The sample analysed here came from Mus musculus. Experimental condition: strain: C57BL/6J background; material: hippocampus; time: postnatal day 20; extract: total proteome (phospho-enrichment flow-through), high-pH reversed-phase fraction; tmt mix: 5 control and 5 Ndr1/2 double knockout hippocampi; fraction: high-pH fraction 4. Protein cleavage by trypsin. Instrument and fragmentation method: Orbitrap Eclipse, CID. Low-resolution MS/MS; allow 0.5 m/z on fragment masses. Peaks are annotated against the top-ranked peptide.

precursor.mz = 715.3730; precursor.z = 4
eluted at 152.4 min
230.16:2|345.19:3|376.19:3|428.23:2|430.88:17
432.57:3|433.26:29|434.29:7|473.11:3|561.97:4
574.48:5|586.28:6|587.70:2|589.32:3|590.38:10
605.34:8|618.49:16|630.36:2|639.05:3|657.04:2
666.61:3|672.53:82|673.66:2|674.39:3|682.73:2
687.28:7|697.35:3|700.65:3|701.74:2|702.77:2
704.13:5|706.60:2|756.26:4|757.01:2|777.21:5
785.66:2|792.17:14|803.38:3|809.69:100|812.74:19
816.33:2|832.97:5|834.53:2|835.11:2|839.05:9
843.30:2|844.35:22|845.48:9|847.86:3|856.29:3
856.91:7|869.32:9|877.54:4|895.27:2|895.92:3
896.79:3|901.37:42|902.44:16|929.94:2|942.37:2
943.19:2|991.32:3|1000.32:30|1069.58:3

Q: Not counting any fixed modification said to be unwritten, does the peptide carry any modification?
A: Yes, list a TMT 6/10/11-plex tag on the N-terminus and a TMT 6/10/11-plex tag on K20.

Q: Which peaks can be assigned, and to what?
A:
mz,ion
345.19,b(1)
376.19,y(1)
430.88,y(6)++
433.26,y(2)
434.29,y(2) isotope
473.11,b(2)
586.28,b(3)
605.34,y(4)
618.49,y(9)++
672.53,y(15)+++
682.73,y(10)++
697.35,b(4)-H2O
756.26,y(11)++
792.17,y(12)++
809.69,b(18)+++
812.74,b(11)++
839.05,y(19)+++
844.35,b(5)
845.48,b(5) isotope
869.32,b(12)++
1000.32,b(14)++

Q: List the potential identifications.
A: [TMT6plex]-DQLEEFREAFELFDRVGDGK[TMT6plex] [99%]

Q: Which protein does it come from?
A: Myosin light chain 6B (Myl6b, Q8CI43), residues 63 to 82.